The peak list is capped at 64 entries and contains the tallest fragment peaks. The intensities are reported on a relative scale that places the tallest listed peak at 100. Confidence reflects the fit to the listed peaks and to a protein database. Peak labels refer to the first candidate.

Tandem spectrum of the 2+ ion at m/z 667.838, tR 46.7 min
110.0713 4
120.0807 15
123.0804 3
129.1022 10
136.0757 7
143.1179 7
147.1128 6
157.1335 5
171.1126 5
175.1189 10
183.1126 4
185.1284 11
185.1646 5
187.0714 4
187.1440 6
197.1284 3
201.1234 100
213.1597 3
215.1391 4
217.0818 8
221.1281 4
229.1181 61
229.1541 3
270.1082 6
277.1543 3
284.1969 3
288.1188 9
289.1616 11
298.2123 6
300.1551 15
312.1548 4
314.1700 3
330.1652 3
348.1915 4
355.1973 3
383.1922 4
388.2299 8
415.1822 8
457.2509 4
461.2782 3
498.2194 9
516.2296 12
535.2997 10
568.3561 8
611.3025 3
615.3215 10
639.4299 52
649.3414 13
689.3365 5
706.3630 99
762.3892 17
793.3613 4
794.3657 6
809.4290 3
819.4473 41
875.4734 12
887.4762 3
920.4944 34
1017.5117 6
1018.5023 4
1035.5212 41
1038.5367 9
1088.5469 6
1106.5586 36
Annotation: y1 +R = 175.1189 | y2 +N = 289.1616 | y3 +V = 388.2299 | y4 +F = 535.2997 | y5 +N = 649.3414 | y6 +G = 706.3630 | y7 +L = 819.4473 | y8 +T = 920.4944 | y9 +D = 1035.5212 | y10 +A = 1106.5586 | b2 +DL = 229.1181 | b3 +A = 300.1551 | b4 +D = 415.1822 | b5 +T = 516.2296 | y6-NH3 = 689.3365 | y9-H2O = 1017.5117 | y9-NH3 = 1018.5023 | y10-H2O = 1088.5469 | b5-H2O = 498.2194 | b6-H2O = 611.3025 | a2 = 201.1234 | LG-CO internal = 143.1179 | LA-CO internal = 157.1335 | LG internal = 171.1126 | LA internal = 185.1284 | AD internal = 187.0714 | TL-CO internal = 187.1440 | TL-H2O internal = 197.1284 | TL internal = 215.1391 | DT internal = 217.0818 | ADT-H2O internal = 270.1082 | ADT internal = 288.1188 | DTL-H2O internal = 312.1548 | DTL internal = 330.1652 | immonium F = 120.0807
Best match: DLADTLGNFVNR
Confidence: 99%
Other candidates: none in contention
Mods: none
Chemical formula: C57H91N17O20
Theoretical neutral mass: 1333.6626 Da
Intensity explained: 75%
Cleavages seen: 10 of 11
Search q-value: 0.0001
Stretches of unproven order: D1-L2

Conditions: Protein digestion was performed with trypsin. Instrument used: Orbitrap Exploris 480. Fragmentation used: HCD.